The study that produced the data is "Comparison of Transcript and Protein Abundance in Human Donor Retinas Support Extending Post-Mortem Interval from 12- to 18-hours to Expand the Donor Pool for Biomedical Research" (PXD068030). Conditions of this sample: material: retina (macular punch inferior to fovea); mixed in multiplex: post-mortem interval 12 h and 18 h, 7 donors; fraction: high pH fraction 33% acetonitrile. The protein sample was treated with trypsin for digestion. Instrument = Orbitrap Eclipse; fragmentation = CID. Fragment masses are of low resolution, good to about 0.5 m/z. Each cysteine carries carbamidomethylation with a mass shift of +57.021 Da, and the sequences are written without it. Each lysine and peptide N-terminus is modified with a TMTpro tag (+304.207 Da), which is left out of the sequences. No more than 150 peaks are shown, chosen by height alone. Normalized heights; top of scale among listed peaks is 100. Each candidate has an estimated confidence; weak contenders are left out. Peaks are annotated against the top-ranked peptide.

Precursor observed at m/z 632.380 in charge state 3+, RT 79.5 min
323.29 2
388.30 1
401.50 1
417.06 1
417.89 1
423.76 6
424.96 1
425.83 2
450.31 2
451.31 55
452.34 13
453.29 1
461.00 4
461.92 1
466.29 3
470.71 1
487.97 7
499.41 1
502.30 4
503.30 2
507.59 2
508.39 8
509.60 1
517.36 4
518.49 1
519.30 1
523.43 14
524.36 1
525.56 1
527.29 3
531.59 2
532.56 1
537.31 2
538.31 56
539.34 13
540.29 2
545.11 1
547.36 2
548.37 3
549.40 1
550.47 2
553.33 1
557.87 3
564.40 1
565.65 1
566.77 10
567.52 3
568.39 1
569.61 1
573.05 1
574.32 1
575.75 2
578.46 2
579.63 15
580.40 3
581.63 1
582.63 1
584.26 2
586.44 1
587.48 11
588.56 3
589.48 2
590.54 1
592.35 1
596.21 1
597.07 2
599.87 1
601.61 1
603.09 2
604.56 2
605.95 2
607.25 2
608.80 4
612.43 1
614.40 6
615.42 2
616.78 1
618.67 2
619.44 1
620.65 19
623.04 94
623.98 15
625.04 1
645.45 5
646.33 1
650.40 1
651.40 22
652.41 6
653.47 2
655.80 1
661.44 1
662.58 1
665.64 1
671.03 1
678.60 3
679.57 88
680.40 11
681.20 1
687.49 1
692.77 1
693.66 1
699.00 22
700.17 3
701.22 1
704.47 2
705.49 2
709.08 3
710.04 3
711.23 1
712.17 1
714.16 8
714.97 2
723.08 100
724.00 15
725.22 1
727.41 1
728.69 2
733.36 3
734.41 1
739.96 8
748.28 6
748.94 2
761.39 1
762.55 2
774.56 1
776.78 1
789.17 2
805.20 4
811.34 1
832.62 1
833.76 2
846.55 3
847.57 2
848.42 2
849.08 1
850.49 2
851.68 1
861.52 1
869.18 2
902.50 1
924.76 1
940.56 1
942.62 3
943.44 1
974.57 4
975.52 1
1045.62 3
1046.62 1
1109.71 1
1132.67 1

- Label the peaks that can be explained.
  451.31 → y1
452.34 → y1 iso1
523.43 → b6^2
538.31 → y2
539.34 → y2 iso1
587.48 → b7^2
623.04 → b8^2
651.40 → y3
652.41 → y3 iso1
679.57 → b9^2
704.47 → y4-18
723.08 → b10^2
733.36 → b3
734.41 → b3 iso1
846.55 → b4
847.57 → b4 iso1
974.57 → b5
975.52 → b5 iso1
1045.62 → b6
1046.62 → b6 iso1

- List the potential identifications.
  {"WELLQAQALSK": 0.99}

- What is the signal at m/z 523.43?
  Peak m/z 523.43 -> b6^2: the first 6 residues (WELLQA), charge 2+.

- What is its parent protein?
  Nesprin-1 (SYNE1, Q8NF91), residues 8421 to 8431.

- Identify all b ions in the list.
  b3, b4, b5, b6, b7, b8, b9 and b10.